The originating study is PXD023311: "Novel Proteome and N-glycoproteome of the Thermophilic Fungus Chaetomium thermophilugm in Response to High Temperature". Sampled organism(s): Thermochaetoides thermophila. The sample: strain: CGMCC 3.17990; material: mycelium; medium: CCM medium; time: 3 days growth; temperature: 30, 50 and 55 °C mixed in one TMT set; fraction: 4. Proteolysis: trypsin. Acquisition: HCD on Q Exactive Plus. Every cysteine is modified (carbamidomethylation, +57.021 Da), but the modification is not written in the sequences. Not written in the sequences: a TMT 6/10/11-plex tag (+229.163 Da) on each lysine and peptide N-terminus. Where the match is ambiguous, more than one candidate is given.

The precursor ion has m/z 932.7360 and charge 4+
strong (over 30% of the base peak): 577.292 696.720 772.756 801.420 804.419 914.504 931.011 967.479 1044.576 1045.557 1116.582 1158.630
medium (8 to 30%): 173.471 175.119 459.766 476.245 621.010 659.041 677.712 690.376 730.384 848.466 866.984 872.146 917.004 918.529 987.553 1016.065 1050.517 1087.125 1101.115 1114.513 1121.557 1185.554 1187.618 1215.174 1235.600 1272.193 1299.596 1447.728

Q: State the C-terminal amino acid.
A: Arginine (R)

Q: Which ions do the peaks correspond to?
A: {"y1": 175.119, "y4": 476.245, "y5": 577.292, "y6": 690.376, "y7": 804.419, "y8": 967.479, "y9": 1114.513, "y10": 1185.554, "y11": 1299.596, "b4": 918.529, "b4^2": 459.766, "b11^2": 866.984, "b12^2": 931.011, "b12^3": 621.010, "b13^2": 987.553, "b14^2": 1016.065, "b14^3": 677.712, "b15^2": 1044.576, "b15^3": 696.720, "b16^2": 1101.115, "b17^2": 1158.630, "b17^3": 772.756, "b18^2": 1215.174, "b19^2": 1272.193, "b19^3": 848.466, "b20^3": 872.146, "y9-CH4SO": 1050.517, "y10-CH4SO": 1121.557, "y11-CH4SO": 1235.600}

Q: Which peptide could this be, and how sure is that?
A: TDKDGRPVYIEQLGGIDLNAM(+15.99)YNITTAER
P(correct): 0.99
Not ruled out: none found

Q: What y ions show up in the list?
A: y1, y4, y5, y6, y7, y8, y9, y10 and y11.

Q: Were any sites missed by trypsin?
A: 1, C-terminal to K3.

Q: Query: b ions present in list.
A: b4, b11, b12, b13, b14, b15, b16, b17, b18, b19 and b20.